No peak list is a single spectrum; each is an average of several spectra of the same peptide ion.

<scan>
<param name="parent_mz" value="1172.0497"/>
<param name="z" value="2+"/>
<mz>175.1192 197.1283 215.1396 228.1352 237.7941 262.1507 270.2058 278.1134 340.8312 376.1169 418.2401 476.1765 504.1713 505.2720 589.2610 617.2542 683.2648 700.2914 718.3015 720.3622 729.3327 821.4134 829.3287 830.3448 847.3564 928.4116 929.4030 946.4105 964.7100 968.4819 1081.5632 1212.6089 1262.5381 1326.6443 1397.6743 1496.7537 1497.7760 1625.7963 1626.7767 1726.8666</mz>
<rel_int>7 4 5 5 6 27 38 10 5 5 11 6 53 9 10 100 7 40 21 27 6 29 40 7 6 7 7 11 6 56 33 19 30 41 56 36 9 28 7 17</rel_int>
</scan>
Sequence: Q[Gln->pyro-Glu]DYNLTEVANMLFTSQSGVSR (confident)
Chemical formula: C100H155N27O36S
Calculated monoisotopic mass: 2342.0849 Da
Backbone bonds with an ion: 15 of 20
From protein: HTH-type transcriptional regulator cbl (cbl, Q47083)
Residues: 15-35
Protein's organism: Escherichia coli
Residues whose order the peaks leave open: Q1-N4, S15-Q16, G18-V19
Annotated peaks: 617.2542: b5 | 968.4819: y9 | 1397.6743: y13 | 504.1713: b4 | 1326.6443: y12 | 700.2914: b6-H2O | 829.3287: b7-H2O | 1496.7537: y14 | 1081.5632: y10 | 1262.5381: b11 | 821.4134: y8 | 1625.7963: y15 | 262.1507: y2 | 720.3622: y7 | 718.3015: b6 | 1212.6089: y11 | 1726.8666: y16 | 946.4105: b8 | 418.2401: y4 | 278.1134: internal-YN | 589.2610: a5 | 1497.7760: y14 isotope | 505.2720: y5 | 929.4030: b8-H2O isotope | 1626.7767: y15 isotope | 175.1192: y1 | 830.3448: b7-H2O isotope | 928.4116: b8-H2O | 847.3564: b7 | 476.1765: a4 | 215.1396: internal-LT | 228.1352: internal-NL | 197.1283: internal-LT-H2O

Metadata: This one is from Escherichia coli. Fragmentation method: HCD.